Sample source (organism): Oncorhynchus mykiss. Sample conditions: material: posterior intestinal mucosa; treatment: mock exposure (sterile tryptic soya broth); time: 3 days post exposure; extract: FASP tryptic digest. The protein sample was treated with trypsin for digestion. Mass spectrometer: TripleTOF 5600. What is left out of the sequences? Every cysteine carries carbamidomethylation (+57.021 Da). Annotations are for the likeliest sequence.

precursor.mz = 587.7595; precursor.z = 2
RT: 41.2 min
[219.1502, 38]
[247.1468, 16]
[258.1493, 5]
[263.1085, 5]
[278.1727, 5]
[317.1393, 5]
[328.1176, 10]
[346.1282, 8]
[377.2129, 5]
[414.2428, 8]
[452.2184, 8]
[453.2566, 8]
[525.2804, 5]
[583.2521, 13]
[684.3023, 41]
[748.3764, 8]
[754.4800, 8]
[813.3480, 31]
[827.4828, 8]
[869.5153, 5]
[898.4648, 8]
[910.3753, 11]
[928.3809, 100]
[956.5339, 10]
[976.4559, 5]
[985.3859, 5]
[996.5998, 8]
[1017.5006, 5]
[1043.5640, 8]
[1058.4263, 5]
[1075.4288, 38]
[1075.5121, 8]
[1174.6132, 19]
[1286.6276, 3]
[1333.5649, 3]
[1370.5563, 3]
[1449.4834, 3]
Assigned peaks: a2 = 219.1502, b2 = 247.1468, y4 = 452.2184, y5 = 583.2521, y6 = 684.3023, y7 = 813.3480, y8-H2O = 910.3753, y8 = 928.3809, y9-NH3 = 1058.4263, y9 = 1075.4288
ID: VFDETMSSMK (0.99)
Elemental formula: C49H79N11O18S2 | Calculated mass: 1173.5046 Da | Share of listed intensity explained: 63% | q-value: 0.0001 | Observed mass: 1173.504 Da